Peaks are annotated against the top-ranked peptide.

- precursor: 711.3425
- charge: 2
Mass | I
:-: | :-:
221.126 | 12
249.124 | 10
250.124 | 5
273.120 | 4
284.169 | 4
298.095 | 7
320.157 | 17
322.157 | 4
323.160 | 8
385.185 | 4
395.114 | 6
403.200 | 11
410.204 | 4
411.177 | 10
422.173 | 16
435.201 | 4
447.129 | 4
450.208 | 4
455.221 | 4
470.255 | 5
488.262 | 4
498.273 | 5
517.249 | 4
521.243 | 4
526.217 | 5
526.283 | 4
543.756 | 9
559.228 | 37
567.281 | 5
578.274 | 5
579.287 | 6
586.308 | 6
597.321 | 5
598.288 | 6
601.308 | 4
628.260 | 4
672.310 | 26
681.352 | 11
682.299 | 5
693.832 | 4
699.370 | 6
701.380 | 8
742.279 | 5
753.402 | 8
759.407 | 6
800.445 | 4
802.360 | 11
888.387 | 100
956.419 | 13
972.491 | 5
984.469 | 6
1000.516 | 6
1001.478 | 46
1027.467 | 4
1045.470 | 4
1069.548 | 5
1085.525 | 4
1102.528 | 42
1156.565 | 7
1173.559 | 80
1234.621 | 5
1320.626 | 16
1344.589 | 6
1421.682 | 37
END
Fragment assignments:
  221.126 a(2)+
  249.124 b(2)+
  298.095 HC(+57.02) internal
  320.157 b(3)+
  403.200 b(4)-H2O+
  422.173 y(3)+
  559.228 y(4)+
  578.274 y(10)-H2O++
  672.310 y(5)+
  888.387 y(7)+
  1000.516 b(9)+
  1001.478 y(8)+
  1102.528 y(9)+
  1173.559 y(10)+
  1320.626 y(11)+
  1421.682 p+
Shortlist:
1) TFATLSELHC(+57.02)DK (confidence 99%)
Theoretical neutral mass: 1420.6657 Da; Taxon: Homo sapiens; Peptide ends: one end was not made by the enzyme; Order not shown by the fragments: S6-E7, C10-K12

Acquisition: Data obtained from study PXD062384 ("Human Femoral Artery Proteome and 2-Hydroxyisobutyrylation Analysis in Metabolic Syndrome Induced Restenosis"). Sample species: Homo sapiens. Enzymatic digestion was performed using trypsin. The instrument was timsTOF Pro. Note that fragments of known charge are reported as if singly charged.